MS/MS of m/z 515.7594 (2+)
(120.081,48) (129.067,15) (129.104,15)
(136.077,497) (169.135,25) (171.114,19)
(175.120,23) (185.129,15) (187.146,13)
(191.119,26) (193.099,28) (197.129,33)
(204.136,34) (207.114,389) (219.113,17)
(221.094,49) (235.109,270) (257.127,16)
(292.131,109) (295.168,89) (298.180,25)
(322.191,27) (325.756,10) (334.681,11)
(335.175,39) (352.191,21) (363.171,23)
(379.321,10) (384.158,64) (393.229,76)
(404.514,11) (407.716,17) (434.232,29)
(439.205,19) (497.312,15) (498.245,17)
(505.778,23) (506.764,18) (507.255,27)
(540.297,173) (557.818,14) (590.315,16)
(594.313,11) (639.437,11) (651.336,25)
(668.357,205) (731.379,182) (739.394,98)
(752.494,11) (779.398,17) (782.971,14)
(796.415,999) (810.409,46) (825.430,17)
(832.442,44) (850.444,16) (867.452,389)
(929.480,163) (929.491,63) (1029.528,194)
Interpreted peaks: 175.120 y1 +R, 322.191 y2 +F, 393.229 y3 +A, 540.297 y4 +F, 668.357 y5 +Q, 334.681 y5^2, 739.394 y6 +A, 796.415 y7 +G, 867.452 y8 +A, 434.232 y8^2, 235.109 b2 +YA, 292.131 b3 +G, 363.171 b4 +A, 651.336 y5-NH3, 779.398 y7-NH3, 207.114 a2, 335.175 a4, 507.255 p-NH3^2, 129.067 internal-AG, 191.119 internal-FA-CO, 219.113 internal-FA, 257.127 internal-GAQ, 120.081 imm. F, 136.077 imm. Y
Best match: YAGAQFAFR (confident, 99%)
Formula: C49H67N13O12; Monoisotopic mass: 1029.5032 Da; Intensity explained: 72%; Cleavages seen: 8 of 8; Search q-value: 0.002; Protein match: Malate dehydrogenase (A0A0B6VM41); Protein positions: 230-238; Measured neutral mass: 1029.504 Da; Peptide ends: one end was not made by the enzyme; Residues the ladder does not order: none

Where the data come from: In terms of species, the sample is from Diplonema papillatum. Recorded for this sample: strain: ATCC 50162; material: cells; medium: ocean salt medium with 1% horse serum and 0.04% yeast extract; time: late exponential phase. Digest: trypsin. What were the spectra measured on? LTQ Orbitrap Elite. Multiply charged fragments may be listed at their singly charged m/z, since the data were charge-deconvoluted.